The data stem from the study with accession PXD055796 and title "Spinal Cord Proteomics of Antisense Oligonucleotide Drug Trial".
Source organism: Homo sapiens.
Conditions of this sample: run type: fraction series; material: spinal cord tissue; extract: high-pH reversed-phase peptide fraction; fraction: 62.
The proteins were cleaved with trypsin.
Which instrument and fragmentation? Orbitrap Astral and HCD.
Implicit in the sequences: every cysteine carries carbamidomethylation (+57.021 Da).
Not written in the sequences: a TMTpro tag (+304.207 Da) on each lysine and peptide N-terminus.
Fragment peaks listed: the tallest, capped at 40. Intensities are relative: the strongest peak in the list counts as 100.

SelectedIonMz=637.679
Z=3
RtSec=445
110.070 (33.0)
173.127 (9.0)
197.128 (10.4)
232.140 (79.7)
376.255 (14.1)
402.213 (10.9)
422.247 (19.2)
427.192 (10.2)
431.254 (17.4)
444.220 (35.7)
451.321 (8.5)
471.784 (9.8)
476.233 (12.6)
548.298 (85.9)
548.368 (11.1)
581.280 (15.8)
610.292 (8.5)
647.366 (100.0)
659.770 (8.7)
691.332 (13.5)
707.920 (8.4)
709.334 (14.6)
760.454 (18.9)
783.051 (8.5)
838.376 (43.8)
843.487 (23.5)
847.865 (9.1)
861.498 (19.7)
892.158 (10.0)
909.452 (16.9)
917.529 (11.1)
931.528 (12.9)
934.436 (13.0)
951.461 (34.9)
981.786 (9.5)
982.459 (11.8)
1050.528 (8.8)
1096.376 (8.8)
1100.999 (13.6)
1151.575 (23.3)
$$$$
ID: AGDVITVLEQHPDGR
Probability correct: 99%
Cleavages seen: 10 of 14
Protein: Caskin-2 (CASKIN2, Q8WXE0)
Protein positions: 305-319
Neutral mass: 1910.015 Da
Residues whose order the peaks leave open: A1-D3, P12-D13, G14-R15
Peak identities:
110.070	imm H
232.140	y2
427.192	y4-NH3
444.220	y4
476.233	y8 2+
548.298	b3
581.280	y5
647.366	b4
691.332	y6-H2O
709.334	y6
760.454	b5
838.376	y7
843.487	b6-H2O
861.498	b6
934.436	y8-NH3
951.461	y8
1050.528	y9
1151.575	y10